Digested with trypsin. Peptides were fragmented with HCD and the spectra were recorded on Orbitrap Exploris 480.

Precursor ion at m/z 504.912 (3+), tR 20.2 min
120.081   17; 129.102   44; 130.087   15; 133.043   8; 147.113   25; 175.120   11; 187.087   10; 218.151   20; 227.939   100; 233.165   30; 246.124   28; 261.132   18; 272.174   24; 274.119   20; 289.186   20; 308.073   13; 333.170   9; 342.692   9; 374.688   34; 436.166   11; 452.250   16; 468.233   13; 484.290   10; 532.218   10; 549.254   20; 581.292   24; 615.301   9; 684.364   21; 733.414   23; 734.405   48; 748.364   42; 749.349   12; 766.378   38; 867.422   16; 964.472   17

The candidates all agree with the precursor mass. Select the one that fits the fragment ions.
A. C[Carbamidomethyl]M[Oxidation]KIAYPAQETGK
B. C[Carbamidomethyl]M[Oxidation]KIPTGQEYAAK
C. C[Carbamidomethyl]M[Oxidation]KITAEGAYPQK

It's B: C[Carbamidomethyl]M[Oxidation]KIPTGQEYAAK. Per candidate, the matched b and y ions number 5 for A, 11 for B and 5 for C.

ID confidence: confident
Ion assignments: y1+ at 147.11; y2+ at 218.15; y3+ at 289.19; y4+ at 452.25; y5+ at 581.29; y7+ at 766.38; y8+ at 867.42; y9+ at 964.47; b2+ at 308.07; b3+ at 436.17; b4+ at 549.25; y1-H2O+ at 129.10; y1-NH3+ at 130.09; y7-H2O+ at 748.36; y7-NH3+ at 749.35; y7-H2O++ at 374.69; b4-NH3+ at 532.22; a1+ at 133.04